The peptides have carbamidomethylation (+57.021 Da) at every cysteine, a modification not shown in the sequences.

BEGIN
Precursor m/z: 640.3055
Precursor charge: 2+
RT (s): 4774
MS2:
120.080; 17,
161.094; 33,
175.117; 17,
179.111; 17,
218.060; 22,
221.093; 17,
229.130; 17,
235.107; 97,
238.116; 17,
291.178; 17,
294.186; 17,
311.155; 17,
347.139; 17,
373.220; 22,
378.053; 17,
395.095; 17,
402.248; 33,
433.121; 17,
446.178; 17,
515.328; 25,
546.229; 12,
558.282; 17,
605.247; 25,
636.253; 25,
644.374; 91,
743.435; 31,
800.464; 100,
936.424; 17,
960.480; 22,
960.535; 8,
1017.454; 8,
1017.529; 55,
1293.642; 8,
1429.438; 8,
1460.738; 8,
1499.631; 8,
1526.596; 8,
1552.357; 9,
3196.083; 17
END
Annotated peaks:
- 175.117: y1
- 402.248: y3
- 515.328: y4
- 644.374: y5
- 743.435: y6
- 800.464: y7
- 960.480: y8
- 1017.529: y9
- 636.253: b6
- 235.107: a2
- 218.060: internal GC
- 120.080: imm F
Interpretation: DFGCGVELINR
Est. probability: 0.99
Theoretical neutral mass: 1278.6027 Da
Cleavages seen: 8 of 10
Observed mass: 1278.596 Da

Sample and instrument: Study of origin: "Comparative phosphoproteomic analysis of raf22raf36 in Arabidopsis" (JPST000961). The sample derives from Arabidopsis thaliana. The study examines how the Raf-like kinases Raf36 and Raf22, which act downstream of SnRK2 kinases, shape abscisic acid (ABA) signalling in Arabidopsis. Phosphoproteomes of wild-type and raf22raf36-1 double mutant plants were compared to find proteins phosphorylated downstream of these kinases. Phosphopeptide-enriched protein digests from Arabidopsis plants analysed by LC-MS/MS on a TripleTOF 5600. Enzymatic digestion was performed using trypsin. Spectra from TripleTOF 5600.